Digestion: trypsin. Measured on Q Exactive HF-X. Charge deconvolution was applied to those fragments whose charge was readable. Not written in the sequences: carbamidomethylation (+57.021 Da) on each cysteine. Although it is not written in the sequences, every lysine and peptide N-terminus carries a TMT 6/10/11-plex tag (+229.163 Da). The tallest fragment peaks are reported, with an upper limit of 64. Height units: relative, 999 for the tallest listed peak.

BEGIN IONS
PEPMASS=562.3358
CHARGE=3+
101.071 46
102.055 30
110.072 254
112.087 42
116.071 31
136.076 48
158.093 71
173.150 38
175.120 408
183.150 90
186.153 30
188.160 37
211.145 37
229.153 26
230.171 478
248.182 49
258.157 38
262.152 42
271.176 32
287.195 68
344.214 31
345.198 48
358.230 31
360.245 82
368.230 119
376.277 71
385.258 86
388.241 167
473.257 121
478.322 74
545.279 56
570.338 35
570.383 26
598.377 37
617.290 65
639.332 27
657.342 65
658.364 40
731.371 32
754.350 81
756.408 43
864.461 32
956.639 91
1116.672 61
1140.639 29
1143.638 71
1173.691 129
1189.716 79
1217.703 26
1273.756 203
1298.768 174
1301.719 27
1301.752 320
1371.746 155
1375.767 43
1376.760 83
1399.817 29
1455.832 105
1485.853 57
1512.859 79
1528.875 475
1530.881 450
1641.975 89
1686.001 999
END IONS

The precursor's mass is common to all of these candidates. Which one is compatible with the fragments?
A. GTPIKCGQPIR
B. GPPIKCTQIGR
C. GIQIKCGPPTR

A = GTPIKCGQPIR.

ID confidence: 99%
Labelled peaks: 101.071 -> Imm-Q, 112.087 -> Imm-R-17, 158.093 -> y1-17, 175.120 -> y1, 230.171 -> tag ion, 271.176 -> y2-17, 287.195 -> b1, 360.245 -> a2, 368.230 -> y3-17, 385.258 -> y3, 388.241 -> b2, 478.322 -> b5^2+, 570.338 -> y5, 570.383 -> a4, 598.377 -> b4